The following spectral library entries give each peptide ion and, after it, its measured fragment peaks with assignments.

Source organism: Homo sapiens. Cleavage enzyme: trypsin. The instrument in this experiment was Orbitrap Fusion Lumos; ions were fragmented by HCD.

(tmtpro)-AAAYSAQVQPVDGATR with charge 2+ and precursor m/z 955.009
149.43; 5,
149.45; 5,
149.46; 7,
149.46; 5,
149.47; 7,
149.47; 5,
149.48; 6,
149.48; 7,
149.49; 6,
149.49; 11,
149.50; 8,
149.50; 12,
149.51; 10,
149.51; 14,
149.52; 21,
149.52; 22,
149.53; 39,
149.53; 28,
149.54; 55,
149.54; 100,
149.55; 74,
149.55; 30,
149.56; 40,
149.56; 28,
149.57; 20,
149.57; 18,
149.58; 9,
149.58; 13,
149.59; 8,
149.59; 11,
149.60; 9,
149.60; 7,
149.61; 8,
149.61; 5,
149.62; 7,
149.62; 5,
149.63; 6,
149.63; 5,
149.64; 5,
149.65; 6,
178.40; 4,
178.41; 65,
376.25; 11 <b1>,
404.22; 47 <y4>,
447.29; 10 <b2>,
518.33; 11 <b3>,
681.39; 8 <b4>,
715.37; 11 <y7>,
768.42; 5 <b5>,
942.50; 5 <y9>,
967.51; 10 <b7>,
1066.58; 9 <b8>,
1141.60; 6 <y11>,
1194.64; 10 <b9>,
1228.62; 7 <y12>,
1391.69; 8 <y13>,
1462.73; 9 <y14>,
1505.79; 5 <b12>,
1533.76; 12 <y15>,
1747.87; 18,
1748.87; 22,
1751.88; 11,
1752.88; 17,
1753.89; 25
Estimated confidence: high, 99%